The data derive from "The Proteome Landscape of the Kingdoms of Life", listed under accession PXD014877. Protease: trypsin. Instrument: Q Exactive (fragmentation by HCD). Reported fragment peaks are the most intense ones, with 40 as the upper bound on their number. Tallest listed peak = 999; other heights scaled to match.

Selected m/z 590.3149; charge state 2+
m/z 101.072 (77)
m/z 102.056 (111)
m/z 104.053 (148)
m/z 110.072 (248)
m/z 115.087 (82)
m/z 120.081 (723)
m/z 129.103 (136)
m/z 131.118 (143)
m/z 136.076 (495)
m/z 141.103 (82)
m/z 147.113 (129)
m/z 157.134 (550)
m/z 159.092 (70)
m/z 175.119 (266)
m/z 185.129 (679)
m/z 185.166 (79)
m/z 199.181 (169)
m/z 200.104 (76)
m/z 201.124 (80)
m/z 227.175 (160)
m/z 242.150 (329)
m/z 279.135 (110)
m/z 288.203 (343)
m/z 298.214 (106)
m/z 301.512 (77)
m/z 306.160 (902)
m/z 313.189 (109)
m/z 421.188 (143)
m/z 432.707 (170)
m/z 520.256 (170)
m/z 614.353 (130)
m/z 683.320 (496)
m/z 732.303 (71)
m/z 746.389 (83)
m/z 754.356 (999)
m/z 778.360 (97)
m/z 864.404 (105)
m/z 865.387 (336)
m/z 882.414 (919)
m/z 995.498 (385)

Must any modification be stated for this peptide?
No reportable modification.

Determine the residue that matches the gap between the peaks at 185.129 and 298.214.
The two peaks differ by 113.085; this matches leucine or isoleucine (L/I), residue mass 113.084.

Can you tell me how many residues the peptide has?
Number of residues: 10.

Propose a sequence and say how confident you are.
ALIQAYVDMR (prob. 99%)

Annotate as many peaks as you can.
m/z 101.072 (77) [Q immonium]
m/z 102.056 (111) [none]
m/z 104.053 (148) [M immonium]
m/z 110.072 (248) [none]
m/z 115.087 (82) [none]
m/z 120.081 (723) [none]
m/z 129.103 (136) [none]
m/z 131.118 (143) [none]
m/z 136.076 (495) [Y immonium]
m/z 141.103 (82) [none]
m/z 147.113 (129) [none]
m/z 157.134 (550) [a2]
m/z 159.092 (70) [none]
m/z 175.119 (266) [y1]
m/z 185.129 (679) [b2]
m/z 185.166 (79) [none]
m/z 199.181 (169) [internal-LI-28]
m/z 200.104 (76) [internal-QA]
m/z 201.124 (80) [none]
m/z 227.175 (160) [internal-LI]
m/z 242.150 (329) [internal-IQ]
m/z 279.135 (110) [none]
m/z 288.203 (343) [none]
m/z 298.214 (106) [b3]
m/z 301.512 (77) [none]
m/z 306.160 (902) [y2]
m/z 313.189 (109) [internal-IQA]
m/z 421.188 (143) [y3]
m/z 432.707 (170) [y7-18(2+)]
m/z 520.256 (170) [y4]
m/z 614.353 (130) [none]
m/z 683.320 (496) [y5]
m/z 732.303 (71) [none]
m/z 746.389 (83) [none]
m/z 754.356 (999) [y6]
m/z 778.360 (97) [none]
m/z 864.404 (105) [y7-18]
m/z 865.387 (336) [y7-17]
m/z 882.414 (919) [y7]
m/z 995.498 (385) [y8]

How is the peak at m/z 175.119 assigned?
At m/z 175.119 the ion is y1, which denotes the last residue (R), charge 1+.

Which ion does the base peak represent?
The ion y6 accounts for m/z 754.356: the last 6 residues (AYVDMR), charge 1+.